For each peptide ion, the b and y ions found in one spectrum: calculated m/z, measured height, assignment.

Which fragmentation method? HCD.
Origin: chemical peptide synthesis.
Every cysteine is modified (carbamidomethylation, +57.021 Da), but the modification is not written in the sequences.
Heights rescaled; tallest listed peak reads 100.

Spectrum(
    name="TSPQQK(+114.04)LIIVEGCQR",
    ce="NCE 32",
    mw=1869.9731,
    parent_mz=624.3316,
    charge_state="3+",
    moz=np.array([175.119, 189.087, 303.178, 374.674, 392.701, 414.198, 431.216, 449.243, 463.208, 505.785, 520.230, 542.257, 649.272, 748.341, 784.395, 841.954, 861.425, 897.479, 974.509, 1010.563, 1087.593, 1457.789]),
    i=np.array([9, 16, 2, 3, 3, 2, 2, 5, 6, 3, 68, 5, 88, 100, 9, 11, 84, 16, 25, 11, 7, 2]),
    ion=["y1", "b2", "y2", "y6(2+)", "b6(2+)", "b4", "y7(2+)", "b7(2+)", "y3", "b8(2+)", "y4", "b5", "y5", "y6", "b6", "y13(2+)", "y7", "b7", "y8", "b8", "y9", "y11"]
)

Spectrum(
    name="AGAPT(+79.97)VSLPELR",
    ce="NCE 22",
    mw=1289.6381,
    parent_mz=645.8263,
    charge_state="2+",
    moz=np.array([175.119, 200.103, 288.203, 297.156, 514.298, 546.278, 577.238, 581.797, 627.382, 664.270, 714.414, 777.354, 813.483]),
    i=np.array([2, 2, 4, 3, 21, 100, 12, 12, 6, 2, 42, 6, 5]),
    ion=["y1", "b3", "y2", "b4", "y4", "y9(2+)", "b6", "y10(2+)", "y5", "b7", "y6", "b8", "y7"]
)

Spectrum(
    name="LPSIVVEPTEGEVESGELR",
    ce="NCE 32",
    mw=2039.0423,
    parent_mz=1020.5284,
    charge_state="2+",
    moz=np.array([175.119, 211.144, 288.203, 298.176, 411.260, 474.267, 510.329, 561.299, 609.397, 651.812, 690.342, 738.440, 789.410, 975.474, 1104.517, 1302.617, 1431.660, 1530.728, 1629.797, 1829.913]),
    i=np.array([10, 8, 4, 38, 18, 3, 15, 6, 9, 5, 4, 8, 5, 11, 5, 100, 36, 38, 17, 5]),
    ion=["y1", "b2", "y2", "b3", "b4", "y4", "b5", "y5", "b6", "y12(2+)", "y6", "b7", "y7", "y9", "y10", "y12", "y13", "y14", "y15", "y17"]
)

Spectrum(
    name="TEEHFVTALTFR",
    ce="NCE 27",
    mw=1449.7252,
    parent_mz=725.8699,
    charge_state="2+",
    moz=np.array([175.119, 231.098, 322.187, 360.140, 423.235, 497.199, 536.319, 546.303, 607.356, 610.825, 644.267, 675.346, 708.404, 743.336, 807.472, 844.384, 915.421, 954.541, 1028.505, 1091.600, 1129.552, 1220.642, 1276.621]),
    i=np.array([8, 14, 4, 5, 11, 41, 12, 85, 19, 58, 46, 9, 66, 27, 90, 6, 5, 100, 6, 15, 2, 10, 1]),
    ion=["y1", "b2", "y2", "b3", "y3", "b4", "y4", "y9(2+)", "y5", "y10(2+)", "b5", "y11(2+)", "y6", "b6", "y7", "b7", "b8", "y8", "b9", "y9", "b10", "y10", "b11"]
)